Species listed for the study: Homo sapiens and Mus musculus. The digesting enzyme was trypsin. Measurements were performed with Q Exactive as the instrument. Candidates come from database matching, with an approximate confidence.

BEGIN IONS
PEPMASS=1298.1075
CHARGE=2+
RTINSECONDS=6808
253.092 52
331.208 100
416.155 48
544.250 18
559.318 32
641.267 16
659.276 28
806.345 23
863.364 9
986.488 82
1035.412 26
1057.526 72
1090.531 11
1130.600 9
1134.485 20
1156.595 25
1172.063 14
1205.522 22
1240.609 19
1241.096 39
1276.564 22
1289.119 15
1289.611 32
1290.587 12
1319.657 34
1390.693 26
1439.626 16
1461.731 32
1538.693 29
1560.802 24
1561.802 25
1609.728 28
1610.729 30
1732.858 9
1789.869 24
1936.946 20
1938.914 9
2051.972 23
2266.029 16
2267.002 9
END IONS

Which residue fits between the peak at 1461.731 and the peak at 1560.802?
Delta = 99.071; match: valine (V) (residue mass 99.068).

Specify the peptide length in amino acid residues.
The peptide has 24 residues.

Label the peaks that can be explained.
y3 331.208 | y5 559.318 | y9 986.488 | y10 1057.526 | y11 1156.595 | y12 1319.657 | y13 1390.693 | y14 1461.731 | y15 1560.802 | y17 1732.858 | y18 1789.869 | y19 1936.946 | y20 2051.972 | y21^2+ 1090.531 | y22^2+ 1172.063 | b2 253.092 | b3 416.155 | b4 544.250 | b5 659.276 | b6 806.345 | b7 863.364 | b9 1035.412 | b10 1134.485 | b11 1205.522 | b12 1276.564 | b13 1439.626 | b14 1538.693 | b15 1609.728 | b5-18 641.267 | y15 M+1 1561.802 | b15 M+1 1610.729

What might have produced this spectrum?
#1 DHYKDFGGDVAAYVAPTNDLN[+0.9840]GVR (99%)

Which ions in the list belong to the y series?
y3, y5, y9, y10, y11, y12, y13, y14, y15, y17, y18, y19, y20, y21 and y22.

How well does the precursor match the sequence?
Calc. m/z 1298.1091, error -1.3 ppm.

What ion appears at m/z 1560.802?
Peak at m/z 1560.802, assigned y15: the last 15 residues (VAAYVAPTNDLNGVR), charge 1+.